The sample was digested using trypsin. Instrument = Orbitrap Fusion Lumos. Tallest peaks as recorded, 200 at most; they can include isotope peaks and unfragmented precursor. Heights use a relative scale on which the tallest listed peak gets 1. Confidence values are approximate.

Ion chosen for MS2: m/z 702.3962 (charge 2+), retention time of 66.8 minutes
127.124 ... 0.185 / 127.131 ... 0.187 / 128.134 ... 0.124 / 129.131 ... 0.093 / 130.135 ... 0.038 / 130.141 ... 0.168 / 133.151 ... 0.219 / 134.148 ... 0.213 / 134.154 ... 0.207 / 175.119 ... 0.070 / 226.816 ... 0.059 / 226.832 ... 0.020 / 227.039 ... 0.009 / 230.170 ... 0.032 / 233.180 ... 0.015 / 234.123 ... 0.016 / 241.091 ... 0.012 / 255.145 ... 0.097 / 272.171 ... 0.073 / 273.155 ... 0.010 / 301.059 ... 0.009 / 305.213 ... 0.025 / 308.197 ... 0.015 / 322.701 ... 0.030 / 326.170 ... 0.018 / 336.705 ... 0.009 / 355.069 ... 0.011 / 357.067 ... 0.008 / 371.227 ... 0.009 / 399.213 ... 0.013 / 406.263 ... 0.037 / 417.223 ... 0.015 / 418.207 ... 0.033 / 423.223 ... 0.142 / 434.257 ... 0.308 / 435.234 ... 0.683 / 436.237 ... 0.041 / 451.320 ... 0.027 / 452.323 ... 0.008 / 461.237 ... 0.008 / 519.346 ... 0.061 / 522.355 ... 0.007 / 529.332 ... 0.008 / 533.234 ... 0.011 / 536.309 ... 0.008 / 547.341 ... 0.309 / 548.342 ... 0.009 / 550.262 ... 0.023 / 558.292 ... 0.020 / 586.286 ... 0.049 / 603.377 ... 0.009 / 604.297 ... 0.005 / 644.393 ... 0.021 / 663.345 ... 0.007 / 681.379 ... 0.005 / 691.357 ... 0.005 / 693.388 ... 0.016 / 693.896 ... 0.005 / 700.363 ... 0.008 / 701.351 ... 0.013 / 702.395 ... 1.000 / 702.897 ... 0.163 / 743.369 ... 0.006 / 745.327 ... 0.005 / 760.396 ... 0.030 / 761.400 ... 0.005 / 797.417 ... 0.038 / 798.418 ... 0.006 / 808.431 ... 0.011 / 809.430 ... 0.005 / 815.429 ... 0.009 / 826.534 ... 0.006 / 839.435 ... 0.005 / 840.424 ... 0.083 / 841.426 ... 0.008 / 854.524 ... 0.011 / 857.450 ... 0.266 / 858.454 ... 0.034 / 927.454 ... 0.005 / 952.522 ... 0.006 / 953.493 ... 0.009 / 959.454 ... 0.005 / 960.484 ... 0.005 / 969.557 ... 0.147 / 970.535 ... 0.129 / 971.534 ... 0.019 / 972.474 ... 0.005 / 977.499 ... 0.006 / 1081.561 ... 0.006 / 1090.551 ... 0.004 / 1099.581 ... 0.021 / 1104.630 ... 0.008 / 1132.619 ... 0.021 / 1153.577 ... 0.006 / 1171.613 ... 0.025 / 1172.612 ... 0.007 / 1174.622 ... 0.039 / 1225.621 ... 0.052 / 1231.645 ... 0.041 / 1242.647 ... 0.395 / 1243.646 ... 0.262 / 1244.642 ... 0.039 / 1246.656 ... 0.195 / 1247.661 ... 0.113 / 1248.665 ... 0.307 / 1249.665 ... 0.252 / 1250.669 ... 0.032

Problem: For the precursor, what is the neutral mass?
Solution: 1402.778 Da = 2 × (m/z − 1.00728).

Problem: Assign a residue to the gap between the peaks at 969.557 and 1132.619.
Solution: The step is 163.062; tyrosine (Y) has residue mass 163.063 and matches it.

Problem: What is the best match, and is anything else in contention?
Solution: (tmtpro)-EIPPLDYPR
Assignment confidence: 99%
Close rivals: none

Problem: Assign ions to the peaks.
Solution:
- precursor++, 702.395
- y3, 435.234
- b2, 547.341
- b1, 434.257
- y7, 857.450
- tag reporter, 133.151
- tag reporter, 134.148
- tag reporter, 134.154
- tag reporter, 127.131
- tag reporter, 127.124
- tag reporter, 130.141
- precursor++ iso1, 702.897
- b6, 969.557
- internal PPLD, 423.223
- y8, 970.535
- tag reporter, 128.134
- y2-NH3, 255.145
- tag reporter, 129.131
- y7-NH3, 840.424
- y2, 272.171
- y1, 175.119
- a2, 519.346
- internal PPLDY, 586.286
- y3 iso1, 436.237
- tag reporter, 130.135
- a1, 406.263
- y7 iso1, 858.454
- y3-NH3, 418.207
- y6, 760.396
- tag ion, 305.213
- y4, 550.262
- b3, 644.393
- b7, 1132.619
- y8 iso1, 971.534
- internal PLD, 326.170
- precursor-H2O++, 693.388
- y3-H2O, 417.223
- internal IPP, 308.197
- b5, 854.524
- y4-NH3, 533.234
- b2 iso1, 548.342
- a7, 1104.630
- y7-NH3 iso1, 841.426
- b2-H2O, 529.332
- y5, 663.345
- y6-NH3, 743.369
- y8-H2O, 952.522
- a5, 826.534
- y7-H2O, 839.435
- y6 iso1, 761.400
- precursor-H2O++ iso1, 693.896

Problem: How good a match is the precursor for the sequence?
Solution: Theoretical m/z 702.3963; mass error -0.2 ppm.

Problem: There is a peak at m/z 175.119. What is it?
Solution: At m/z 175.119: y1, corresponding to the last residue (R), charge 1+.